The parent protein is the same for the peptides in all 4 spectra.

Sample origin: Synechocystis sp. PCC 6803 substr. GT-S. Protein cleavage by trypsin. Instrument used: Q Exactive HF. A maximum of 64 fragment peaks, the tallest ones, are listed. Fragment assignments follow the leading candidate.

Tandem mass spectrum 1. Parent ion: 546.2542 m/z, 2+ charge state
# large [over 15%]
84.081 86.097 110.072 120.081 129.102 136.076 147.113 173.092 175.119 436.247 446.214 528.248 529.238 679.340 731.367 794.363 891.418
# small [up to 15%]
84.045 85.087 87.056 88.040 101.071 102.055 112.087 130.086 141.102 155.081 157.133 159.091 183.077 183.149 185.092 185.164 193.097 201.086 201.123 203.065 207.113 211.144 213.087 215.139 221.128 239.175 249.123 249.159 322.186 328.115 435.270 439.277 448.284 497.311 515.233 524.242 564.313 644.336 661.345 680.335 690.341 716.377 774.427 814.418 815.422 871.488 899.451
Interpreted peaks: 446.21 y7²⁺; 86.10 L/I immonium; 175.12 y1; 794.36 y6; 120.08 F immonium; 891.42 y7; 173.09 a2; 679.34 y5; 213.09 internal PD; 84.05 E-H2O immonium; 328.12 internal PDD; 183.08 b2-H2O; 322.19 y2; 201.09 b2; 102.06 a1; 185.09 internal PD-CO; 564.31 y4; 435.27 y3; 112.09 R-NH3 immonium; 88.04 D immonium
Putative peptide: EAPDDEIFR
Conf.: firm

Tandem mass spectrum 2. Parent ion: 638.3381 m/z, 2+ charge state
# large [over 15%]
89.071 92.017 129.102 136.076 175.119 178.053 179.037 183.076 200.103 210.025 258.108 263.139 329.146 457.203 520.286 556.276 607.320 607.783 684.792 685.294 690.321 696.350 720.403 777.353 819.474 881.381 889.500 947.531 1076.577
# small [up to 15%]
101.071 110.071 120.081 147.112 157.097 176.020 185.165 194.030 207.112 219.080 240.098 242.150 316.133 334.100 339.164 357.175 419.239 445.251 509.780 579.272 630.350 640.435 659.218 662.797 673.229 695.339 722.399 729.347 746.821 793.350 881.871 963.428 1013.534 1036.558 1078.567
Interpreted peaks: 720.40 y6; 200.10 b2; 607.32 y5; 1076.58 y9; 819.47 y7; 947.53 y8; 183.08 b2-NH3; 263.14 y2; 329.15 b3; 457.20 b4; 258.11 internal QE; 520.29 y4; 556.28 b5; 1013.53 b9; 240.10 internal QE-H2O; 120.08 F immonium; 339.16 internal EQV-H2O; 101.07 Q immonium; 419.24 y3; 357.18 internal EQV
Putative peptide: AQEQVLSTRPF
Conf.: firm

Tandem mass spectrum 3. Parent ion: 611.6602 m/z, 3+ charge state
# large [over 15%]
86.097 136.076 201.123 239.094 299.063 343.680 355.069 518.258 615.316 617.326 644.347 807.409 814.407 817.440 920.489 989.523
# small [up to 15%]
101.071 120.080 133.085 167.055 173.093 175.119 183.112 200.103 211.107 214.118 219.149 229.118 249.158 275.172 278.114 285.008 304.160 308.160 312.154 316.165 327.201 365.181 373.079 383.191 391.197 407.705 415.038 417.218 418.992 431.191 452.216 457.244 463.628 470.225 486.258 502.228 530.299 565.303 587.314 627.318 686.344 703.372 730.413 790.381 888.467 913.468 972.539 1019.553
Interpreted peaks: 807.41 y6; 86.10 L/I immonium; 920.49 y7; 644.35 y5; 814.41 b8; 615.32 b6; 136.08 Y immonium; 431.19 b4; 913.47 b9; 101.07 Q immonium; 686.34 b7; 502.23 b5; 1019.55 y8; 530.30 y4; 417.22 y3; 200.10 internal AQ; 790.38 y6-NH3; 175.12 y1; 120.08 F immonium; 278.11 internal YN; 391.20 internal LYN; 587.31 a6; 316.17 b3; 627.32 y5-NH3
Putative peptide: PFADALAQVLYNLQNR
Conf.: firm

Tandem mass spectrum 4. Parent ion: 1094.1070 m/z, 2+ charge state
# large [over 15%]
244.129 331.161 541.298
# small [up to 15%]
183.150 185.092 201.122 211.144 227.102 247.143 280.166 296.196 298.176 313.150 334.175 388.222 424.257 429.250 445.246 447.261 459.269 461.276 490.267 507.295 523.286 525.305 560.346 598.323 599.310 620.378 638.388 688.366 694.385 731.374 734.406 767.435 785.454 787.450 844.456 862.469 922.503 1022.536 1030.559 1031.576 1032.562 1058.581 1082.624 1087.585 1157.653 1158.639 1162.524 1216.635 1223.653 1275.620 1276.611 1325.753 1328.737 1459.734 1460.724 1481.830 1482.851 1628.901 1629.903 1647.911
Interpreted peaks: 244.13 y2; 541.30 y5; 331.16 y3; 688.37 y6; 298.18 internal PLS; 862.47 b8; 844.46 b8-H2O; 560.35 b5; 424.26 internal QPVV; 447.26 b4; 523.29 y5-H2O; 429.25 b4-H2O; 638.39 internal PVVQTL; 185.09 internal SP; 227.10 y2-NH3; 525.31 internal PVVQT; 1325.75 y12; 313.15 y3-H2O; 445.25 internal FPLS; 1629.90 b15-NH3; 1157.65 b11; 211.14 internal PL; 183.15 internal PL-CO; 1481.83 b14-H2O; 201.12 internal SL; 1058.58 b10; 280.17 internal PLS-H2O; 334.18 b3; 490.27 internal QTLF; 247.14 b2; 1030.56 y9; 296.20 internal PVV; 1628.90 b15-H2O; 734.41 b7
Putative peptide: FVSLISSQPVVQTLFPLSPQ
Conf.: firm

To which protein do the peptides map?
ATP synthase gamma chain (atpG, P17253).

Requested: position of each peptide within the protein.
AQEQVLSTRPF (35-45), PFADALAQVLYNLQNR (44-59), FVSLISSQPVVQTLFPLSPQ (177-196), EAPDDEIFR (199-207).

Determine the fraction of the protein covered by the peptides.
That is 54 of 314 residues, so 17%.